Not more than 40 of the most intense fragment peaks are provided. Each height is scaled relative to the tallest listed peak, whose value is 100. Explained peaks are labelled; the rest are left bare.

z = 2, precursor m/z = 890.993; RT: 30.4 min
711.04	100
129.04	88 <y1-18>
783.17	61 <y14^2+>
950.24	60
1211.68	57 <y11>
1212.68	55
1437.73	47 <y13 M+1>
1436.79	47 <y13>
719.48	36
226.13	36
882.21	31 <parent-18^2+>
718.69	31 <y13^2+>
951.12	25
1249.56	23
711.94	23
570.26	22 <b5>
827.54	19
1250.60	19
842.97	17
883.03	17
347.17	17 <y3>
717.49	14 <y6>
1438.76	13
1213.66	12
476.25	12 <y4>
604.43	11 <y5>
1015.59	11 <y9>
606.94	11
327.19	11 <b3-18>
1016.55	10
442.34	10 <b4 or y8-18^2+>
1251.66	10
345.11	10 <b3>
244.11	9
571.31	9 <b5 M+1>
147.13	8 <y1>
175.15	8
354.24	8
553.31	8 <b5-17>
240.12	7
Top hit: TDKPQPVNALLKEAEK
Posterior probability: 99%
Competing matches: nothing close
Theoretical neutral mass: 1779.9731 Da | Share of listed intensity explained: 49% | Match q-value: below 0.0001 | Neutral mass: 1779.971 Da | Order taken from the database: T1-D2, P4-Q5, P6-V7, N8-L10, A14-E15

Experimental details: The peptides come from proteins digested with trypsin. MS/MS on Orbitrap Fusion, fragmentation by HCD. Fragment masses are of low resolution, good to about 0.5 m/z.